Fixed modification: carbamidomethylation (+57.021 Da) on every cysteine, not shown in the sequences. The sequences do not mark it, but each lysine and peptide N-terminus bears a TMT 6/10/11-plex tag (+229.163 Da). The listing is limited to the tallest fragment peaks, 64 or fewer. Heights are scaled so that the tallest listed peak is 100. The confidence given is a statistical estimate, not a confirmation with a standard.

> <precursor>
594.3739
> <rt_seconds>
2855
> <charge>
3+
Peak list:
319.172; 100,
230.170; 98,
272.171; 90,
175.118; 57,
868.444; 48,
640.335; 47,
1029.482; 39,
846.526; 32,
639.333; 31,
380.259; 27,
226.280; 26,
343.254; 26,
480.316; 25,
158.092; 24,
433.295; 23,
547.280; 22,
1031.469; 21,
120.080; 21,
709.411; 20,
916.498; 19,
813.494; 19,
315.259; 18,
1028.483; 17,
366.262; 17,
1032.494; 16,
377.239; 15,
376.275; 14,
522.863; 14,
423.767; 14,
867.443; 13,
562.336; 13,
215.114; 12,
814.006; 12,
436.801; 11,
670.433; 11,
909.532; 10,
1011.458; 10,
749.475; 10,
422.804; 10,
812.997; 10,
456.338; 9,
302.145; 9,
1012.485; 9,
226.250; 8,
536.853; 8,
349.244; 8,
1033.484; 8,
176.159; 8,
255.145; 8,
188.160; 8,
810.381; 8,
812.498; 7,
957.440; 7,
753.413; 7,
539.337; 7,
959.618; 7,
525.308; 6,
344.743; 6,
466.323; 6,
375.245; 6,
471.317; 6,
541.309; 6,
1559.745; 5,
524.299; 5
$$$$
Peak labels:
* 120.08 = imm(F)
* 230.17 = cleaved tag
* 344.74 = b2 2+
* 376.28 = y1
* 380.26 = b3 2+
* 433.30 = y2
* 436.80 = b4 2+
* 471.32 = b5-H2O 2+
* 480.32 = b5 2+
* 536.85 = b6 2+
* 562.34 = y3
* 709.41 = y4
* 909.53 = y6
* 959.62 = b5
Peptide candidates:
  KTAISLFEGK [near certain, 99%]
Chemical formula: C74[13C]12H144N15[15N]3O21
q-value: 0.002
Source protein: Actin-related protein 8 (ACTR8, Q9H981)
Neutral mass: 1780.100 Da
Order not fixed by the main ion series: K1-T2

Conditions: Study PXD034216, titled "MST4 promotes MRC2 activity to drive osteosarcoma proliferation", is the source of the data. The material is from Homo sapiens. Conditions of this sample: strain: SaOS-2; material: osteosarcoma cells; tmt mix: MST4 overexpression and empty vector control, three replicates each. Enzyme used for proteolysis: trypsin. Instrument and fragmentation method: Orbitrap Fusion, HCD.